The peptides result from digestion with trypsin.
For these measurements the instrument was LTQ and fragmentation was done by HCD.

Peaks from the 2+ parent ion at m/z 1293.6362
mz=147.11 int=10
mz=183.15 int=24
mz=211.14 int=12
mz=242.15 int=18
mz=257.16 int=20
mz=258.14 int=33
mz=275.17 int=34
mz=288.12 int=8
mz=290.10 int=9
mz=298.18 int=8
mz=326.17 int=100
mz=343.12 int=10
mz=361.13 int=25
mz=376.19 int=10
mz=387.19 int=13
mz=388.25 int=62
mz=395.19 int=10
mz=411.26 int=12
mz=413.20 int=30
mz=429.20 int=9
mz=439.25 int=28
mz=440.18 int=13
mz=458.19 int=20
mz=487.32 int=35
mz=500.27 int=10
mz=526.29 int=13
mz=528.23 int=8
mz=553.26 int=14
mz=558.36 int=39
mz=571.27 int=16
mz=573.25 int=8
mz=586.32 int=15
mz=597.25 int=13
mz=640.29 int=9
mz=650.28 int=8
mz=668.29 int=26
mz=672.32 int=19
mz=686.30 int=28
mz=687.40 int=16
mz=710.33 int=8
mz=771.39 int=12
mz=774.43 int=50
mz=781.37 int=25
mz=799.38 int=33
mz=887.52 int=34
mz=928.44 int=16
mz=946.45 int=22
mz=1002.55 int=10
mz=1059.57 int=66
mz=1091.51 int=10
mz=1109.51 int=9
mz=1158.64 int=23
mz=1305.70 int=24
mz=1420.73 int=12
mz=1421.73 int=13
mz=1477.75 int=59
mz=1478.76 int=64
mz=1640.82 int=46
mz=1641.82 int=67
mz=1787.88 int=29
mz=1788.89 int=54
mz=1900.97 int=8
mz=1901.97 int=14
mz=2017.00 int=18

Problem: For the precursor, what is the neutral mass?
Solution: Taking the proton mass 1.00728 off the m/z and then multiplying by 2 gives 2585.258 Da.

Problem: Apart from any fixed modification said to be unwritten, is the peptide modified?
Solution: None.

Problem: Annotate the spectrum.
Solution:
326.17	internal PID
1641.82	y15 isotope
1059.57	y10
1478.76	y14 isotope
388.25	y3
1477.75	y14
1788.89	y16 isotope
774.43	y7
1640.82	y15
558.36	y5
487.32	y4
887.52	y8
275.17	y2
258.14	y2-NH3
799.38	b8
413.20	internal DSPI
1787.88	y16
686.30	b7
439.25	internal PIDL
668.29	b7-H2O
361.13	b4
781.37	b8-H2O
1305.70	y12
183.15	internal PI-CO
1158.64	y11
946.45	b9
257.16	y2-H2O
458.19	b5
242.15	internal IQ
928.44	b9-H2O
571.27	b6
687.40	y6
586.32	internal PIDLF
1901.97	y17 isotope
553.26	b6-H2O
1421.73	y13 isotope
387.19	internal SEAV
440.18	b5-H2O
1420.73	y13
771.39	a8
211.14	internal PI
1002.55	y9
1091.51	b10-H2O
376.19	internal DLF
343.12	b4-H2O
147.11	y1
290.10	internal SDS
1109.51	b10
298.18	internal SPI
288.12	internal SEA
1900.97	y17

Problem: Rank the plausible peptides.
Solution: ASDSPIDLFYGDFVGDISEAVIQK (almost certain, 99%)

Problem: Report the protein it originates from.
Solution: Guanine deaminase (Gda, Q9R111), residues 404 to 427.

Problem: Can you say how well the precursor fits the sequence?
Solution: Referenced to the computed m/z of 1293.6341, the error is +1.6 ppm.